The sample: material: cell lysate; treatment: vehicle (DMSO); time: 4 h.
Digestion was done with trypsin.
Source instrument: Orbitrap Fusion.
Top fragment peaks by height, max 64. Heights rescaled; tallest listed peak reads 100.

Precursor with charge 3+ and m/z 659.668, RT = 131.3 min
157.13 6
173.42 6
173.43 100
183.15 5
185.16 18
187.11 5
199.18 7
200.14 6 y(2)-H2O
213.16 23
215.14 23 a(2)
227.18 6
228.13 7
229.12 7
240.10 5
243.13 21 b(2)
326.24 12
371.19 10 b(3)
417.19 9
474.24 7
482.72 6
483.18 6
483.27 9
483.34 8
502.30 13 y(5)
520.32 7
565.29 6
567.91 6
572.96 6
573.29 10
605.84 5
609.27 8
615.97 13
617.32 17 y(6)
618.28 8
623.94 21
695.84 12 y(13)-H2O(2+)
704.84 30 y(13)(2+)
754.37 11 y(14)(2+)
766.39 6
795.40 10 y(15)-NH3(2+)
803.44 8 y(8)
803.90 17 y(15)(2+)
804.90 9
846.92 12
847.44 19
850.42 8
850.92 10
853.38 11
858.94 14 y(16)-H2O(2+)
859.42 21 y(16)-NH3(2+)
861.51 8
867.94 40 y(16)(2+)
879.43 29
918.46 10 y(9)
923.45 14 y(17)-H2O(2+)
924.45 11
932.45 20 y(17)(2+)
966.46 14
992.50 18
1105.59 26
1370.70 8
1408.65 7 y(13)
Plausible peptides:
* IEQVVPEIIDSVDGLNAK plus a calcium ion in place of two protons (+37.947 Da), site not determined, probability 90%
Protein match: Aldehyde-alcohol dehydrogenase (adhE, A0ABV1D561)
Measured neutral mass: 1975.982 Da